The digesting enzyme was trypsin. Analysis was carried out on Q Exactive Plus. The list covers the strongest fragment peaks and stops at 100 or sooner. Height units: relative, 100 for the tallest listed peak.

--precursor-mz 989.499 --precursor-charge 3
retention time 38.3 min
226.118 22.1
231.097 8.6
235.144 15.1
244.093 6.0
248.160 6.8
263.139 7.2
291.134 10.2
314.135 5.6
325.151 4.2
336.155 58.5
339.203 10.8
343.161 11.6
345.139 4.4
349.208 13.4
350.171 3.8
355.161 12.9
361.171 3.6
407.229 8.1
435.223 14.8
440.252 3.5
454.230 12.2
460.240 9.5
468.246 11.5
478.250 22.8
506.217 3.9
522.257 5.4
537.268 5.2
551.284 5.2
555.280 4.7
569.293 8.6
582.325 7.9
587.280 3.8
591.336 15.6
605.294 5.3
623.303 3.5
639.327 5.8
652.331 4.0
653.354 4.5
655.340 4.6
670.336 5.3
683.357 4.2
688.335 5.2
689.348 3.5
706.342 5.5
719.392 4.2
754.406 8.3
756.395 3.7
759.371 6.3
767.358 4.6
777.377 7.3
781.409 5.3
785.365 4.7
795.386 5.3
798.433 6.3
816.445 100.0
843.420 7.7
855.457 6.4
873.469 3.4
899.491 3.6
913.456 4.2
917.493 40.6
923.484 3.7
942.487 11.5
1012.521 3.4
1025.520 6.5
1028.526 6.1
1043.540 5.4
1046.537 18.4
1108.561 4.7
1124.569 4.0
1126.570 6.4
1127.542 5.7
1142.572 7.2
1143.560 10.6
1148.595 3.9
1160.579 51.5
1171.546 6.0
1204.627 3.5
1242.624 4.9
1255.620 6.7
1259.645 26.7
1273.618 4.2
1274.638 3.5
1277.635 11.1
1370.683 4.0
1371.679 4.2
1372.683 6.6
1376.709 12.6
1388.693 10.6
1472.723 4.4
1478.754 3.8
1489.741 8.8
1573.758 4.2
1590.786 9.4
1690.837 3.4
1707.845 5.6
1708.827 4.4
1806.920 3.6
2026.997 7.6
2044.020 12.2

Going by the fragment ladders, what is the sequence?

At charge 3+, a precursor m/z of 989.499 gives a neutral mass of 2965.475 Da.

The y-ion series, read from the C-terminus, with a start of 19.018 (water plus a proton):
y2 248.160: +229.142 = a gap, perhaps K + T
y3 349.208: +101.048 = T
y4 478.250: +129.042 = E
y5 591.336: +113.086 = L/I
y6 719.392: +128.056 = Q
y7 816.445: +97.053 = P
y8 917.493: +101.048 = T
y9 1046.537: +129.044 = E
y10 1160.579: +114.042 = N
y11 1259.645: +99.066 = V
y12 1388.693: +129.048 = E
y13 1489.741: +101.048 = T
y14 1590.786: +101.045 = T
y ion 2044.020: +453.234 = a gap of unknown composition
Taking the last y ion from MH+ leaves 922.46 = a gap of unknown composition

b series | from N-terminus | start H+ (1.007):
b ion 336.155: +335.148 = a gap of unknown composition
b ion 435.223: +99.068 = V
b ion 522.257: +87.034 = S
b ion 623.303: +101.046 = T
b ion 795.386: +172.083 = a gap, perhaps A + T
b ion 923.484: +128.098 = K
b ion 1148.595: +225.111 = a gap, perhaps P + Q
b ion 1277.635: +129.040 = E
b ion 1376.709: +99.074 = V
b ion 1707.845: +331.136 = a gap of unknown composition
b ion 1806.920: +99.075 = V

The steps fix <gap 335.148>VST<gap 172.083>K<gap 225.111>EVTTEVNETPQLET<gap 229.142>, where a mass stands for residues that they leave open. Any L could be I.

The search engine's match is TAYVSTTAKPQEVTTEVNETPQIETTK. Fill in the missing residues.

TAY accounts for the 335.148 gap (calc. 335.148).
TA accounts for the 172.083 gap (calc. 172.085).
PQ accounts for the 225.111 gap (calc. 225.111).
TK accounts for the 229.142 gap (calc. 229.143).
The whole peptide comes to 2965.477 Da, against 2965.475 measured.

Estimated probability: 99%
Peak annotations:
ion	m/z
int PQ	226.118
int TE	231.097
int YV-CO	235.144
int NE	244.093
y2	248.160
int YV	263.139
int EVN-H2O	325.151
b3	336.155
int PQI	339.203
int EVN	343.161
int NET	345.139
y3	349.208
int YVS	350.171
int PQE	355.161
int STTA	361.171
a4	407.229
b4	435.223
int TPQI	440.252
int PQEV	454.230
y4-H2O	460.240
int PQIE	468.246
y4	478.250
b5	522.257
int PQEVT	555.280
int PQIET	569.293
y5	591.336
b6-H2O	605.294
b6	623.303
b12++	639.327
b7-H2O	706.342
y6	719.392
b8-H2O	777.377
b8	795.386
y7-H2O	798.433
y7	816.445
y8-H2O	899.491
y8	917.493
b9	923.484
y9-H2O	1028.526
y9	1046.537
y10-H2O	1142.572
y10-NH3	1143.560
b11	1148.595
y10	1160.579
y11-NH3	1242.624
y11	1259.645
b12	1277.635
y12-H2O	1370.683
y12-NH3	1371.679
y12-NH3 isotope	1372.683
b13	1376.709
y12	1388.693
y13-NH3	1472.723
y13	1489.741
y14-NH3	1573.758
y14	1590.786
b16	1707.845
b17	1806.920
y18-NH3	2026.997
y18	2044.020